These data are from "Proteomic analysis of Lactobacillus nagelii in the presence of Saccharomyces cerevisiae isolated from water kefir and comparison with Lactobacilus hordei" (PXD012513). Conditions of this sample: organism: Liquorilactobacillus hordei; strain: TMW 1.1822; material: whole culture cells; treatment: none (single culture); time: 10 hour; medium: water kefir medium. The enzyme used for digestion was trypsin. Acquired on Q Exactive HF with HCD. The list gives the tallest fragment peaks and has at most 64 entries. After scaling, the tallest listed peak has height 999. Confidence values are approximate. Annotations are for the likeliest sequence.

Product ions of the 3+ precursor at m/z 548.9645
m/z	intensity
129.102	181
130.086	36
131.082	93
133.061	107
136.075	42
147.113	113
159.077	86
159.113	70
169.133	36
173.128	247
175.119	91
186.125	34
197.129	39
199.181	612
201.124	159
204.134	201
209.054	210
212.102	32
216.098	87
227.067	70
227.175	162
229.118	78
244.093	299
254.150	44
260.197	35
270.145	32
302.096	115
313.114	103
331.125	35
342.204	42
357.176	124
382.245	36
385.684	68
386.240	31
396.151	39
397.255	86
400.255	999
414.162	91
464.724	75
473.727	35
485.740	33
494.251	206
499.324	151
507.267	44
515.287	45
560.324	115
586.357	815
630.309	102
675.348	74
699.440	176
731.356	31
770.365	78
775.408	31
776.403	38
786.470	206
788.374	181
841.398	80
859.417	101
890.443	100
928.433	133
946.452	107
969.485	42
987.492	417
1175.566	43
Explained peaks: 147.11 (y1 +K) | 204.13 (y2 +G) | 400.26 (y4 +PV) | 499.32 (y5 +V) | 586.36 (y6 +S) | 699.44 (y7 +I) | 786.47 (y8 +S) | 159.08 (b2 +SA) | 386.24 (b4 +KV) | 515.29 (b5 +E) | 630.31 (b6 +D) | 731.36 (b7 +T) | 788.37 (b8 +G) | 859.42 (b9 +A) | 946.45 (b10 +S) | 473.73 (b10++) | 129.10 (y1-H2O) | 130.09 (y1-NH3) | 186.13 (y2-H2O) | 382.25 (y4-H2O) | 270.15 (b3-NH3) | 357.18 (b7-H2O++) | 770.37 (b8-H2O) | 385.68 (b8-H2O++) | 841.40 (b9-H2O) | 928.43 (b10-H2O) | 464.72 (b10-H2O++) | 131.08 (a2) | 169.13 (internal VP-CO) | 173.13 (internal SI-CO) | 197.13 (internal VP) | 201.12 (internal SI) | 216.10 (internal GAS) | 229.12 (internal VE) | 254.15 (internal PVG)
Sequence: SAKVEDTGASISVPVGK (0.99)
Mods: none | Chemical formula: C70H121N19O26 | Error: -0.8 ppm | Bond coverage: 13 of 16 | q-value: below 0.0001 | Precursor neutral mass: 1643.872 Da